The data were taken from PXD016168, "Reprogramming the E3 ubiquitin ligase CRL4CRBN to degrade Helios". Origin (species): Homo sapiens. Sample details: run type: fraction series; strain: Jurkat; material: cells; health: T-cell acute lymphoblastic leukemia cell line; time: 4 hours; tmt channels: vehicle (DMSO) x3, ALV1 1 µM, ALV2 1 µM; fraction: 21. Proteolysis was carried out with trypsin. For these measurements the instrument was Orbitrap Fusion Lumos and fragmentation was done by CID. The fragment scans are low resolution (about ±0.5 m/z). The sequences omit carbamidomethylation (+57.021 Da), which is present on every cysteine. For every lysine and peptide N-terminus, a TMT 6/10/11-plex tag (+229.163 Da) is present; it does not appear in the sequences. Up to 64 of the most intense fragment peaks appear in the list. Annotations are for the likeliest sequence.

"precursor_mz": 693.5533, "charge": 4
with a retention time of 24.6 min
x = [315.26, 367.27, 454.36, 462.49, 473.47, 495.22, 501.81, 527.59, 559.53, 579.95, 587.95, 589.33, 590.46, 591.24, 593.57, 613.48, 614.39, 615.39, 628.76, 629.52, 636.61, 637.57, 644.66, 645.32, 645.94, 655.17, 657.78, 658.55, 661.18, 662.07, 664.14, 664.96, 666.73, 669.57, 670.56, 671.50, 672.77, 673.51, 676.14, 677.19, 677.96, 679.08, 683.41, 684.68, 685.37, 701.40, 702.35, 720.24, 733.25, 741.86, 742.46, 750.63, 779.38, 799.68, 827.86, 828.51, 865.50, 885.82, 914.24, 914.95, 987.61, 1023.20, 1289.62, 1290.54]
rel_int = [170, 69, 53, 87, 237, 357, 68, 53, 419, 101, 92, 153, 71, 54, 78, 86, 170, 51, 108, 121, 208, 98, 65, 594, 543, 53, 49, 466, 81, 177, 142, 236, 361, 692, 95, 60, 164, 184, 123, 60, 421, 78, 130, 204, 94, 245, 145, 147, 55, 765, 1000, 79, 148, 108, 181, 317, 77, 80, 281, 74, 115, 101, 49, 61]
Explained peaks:
741.86 y10(2+)
645.32 b10(2+)
658.55 y16-98(3+) or y15(3+)
559.53 b8(2+)
495.22 y10(3+)
914.24 y14(2+)
701.40 b4
473.47 b6(2+)
827.86 y12(2+)
614.39 b3
315.26 y3(2+)
779.38 y4-17 or y12-98(2+)
720.24 y17(3+)
702.35 b4 13C
683.41 b4-18
629.52 y3
987.61 y15(2+)
628.76 y8(2+)
799.68 y11(2+) or b19(3+)
1023.20 b17-98(2+)
579.95 y8-98(2+)
587.95 b9(2+)
885.82 y13(2+)
750.63 y11-98(2+)
593.57 y7(2+)
914.95 b15-18(2+)
367.27 b1
501.81 b7(2+)
644.66 y9-98(2+)
454.36 b2
615.39 b3 13C
1289.62 b10
Proposed sequence: HSCSPM[Oxidation]GDGDPEAMEES[Phospho]PRK, probability 0.90
Molecular formula: C103[13C]8H178N29[15N]2O43PS3
Precursor mass error: +1.3 ppm
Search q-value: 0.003
Protein's organism: Homo sapiens
Observed mass: 2770.184 Da